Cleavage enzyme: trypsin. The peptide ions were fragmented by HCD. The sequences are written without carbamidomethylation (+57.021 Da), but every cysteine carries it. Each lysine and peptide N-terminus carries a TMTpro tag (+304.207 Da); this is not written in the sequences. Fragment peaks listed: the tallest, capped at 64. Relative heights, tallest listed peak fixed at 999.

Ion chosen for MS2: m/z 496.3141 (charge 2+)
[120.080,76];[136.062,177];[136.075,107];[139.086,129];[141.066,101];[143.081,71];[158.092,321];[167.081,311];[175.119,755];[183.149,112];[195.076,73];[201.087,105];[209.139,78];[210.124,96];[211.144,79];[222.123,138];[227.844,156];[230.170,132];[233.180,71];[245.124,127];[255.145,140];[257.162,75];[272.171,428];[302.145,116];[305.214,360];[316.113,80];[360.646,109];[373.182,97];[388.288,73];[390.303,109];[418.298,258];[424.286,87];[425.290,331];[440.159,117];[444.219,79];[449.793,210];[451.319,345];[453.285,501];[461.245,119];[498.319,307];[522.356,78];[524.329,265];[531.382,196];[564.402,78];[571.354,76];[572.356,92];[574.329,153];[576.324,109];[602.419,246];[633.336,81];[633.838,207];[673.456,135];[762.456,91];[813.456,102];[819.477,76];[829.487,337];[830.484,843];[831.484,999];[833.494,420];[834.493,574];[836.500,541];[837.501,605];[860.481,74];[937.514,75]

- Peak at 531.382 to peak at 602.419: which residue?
  Here the gap is 71.037, a match for alanine (A) with its residue mass of 71.037.

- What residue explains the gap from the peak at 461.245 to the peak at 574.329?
  They sit 113.084 apart, and that matches leucine or isoleucine (L/I) (residue mass 113.084).

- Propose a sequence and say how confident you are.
  IIAAGSR
Assignment confidence: 85%
Next best: ILAAGSR [10%]

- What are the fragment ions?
  158.092 y1-NH3, 175.119 y1, 222.123 y5-H2O^2, 245.124 y2-NH3, 302.145 y3-NH3, 305.214 whole tag, 373.182 y4-NH3, 390.303 a1, 418.298 b1, 444.219 y5-NH3, 461.245 y5, 531.382 b2, 574.329 y6, 602.419 b3, 673.456 b4

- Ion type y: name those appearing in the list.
  y1, y5 and y6.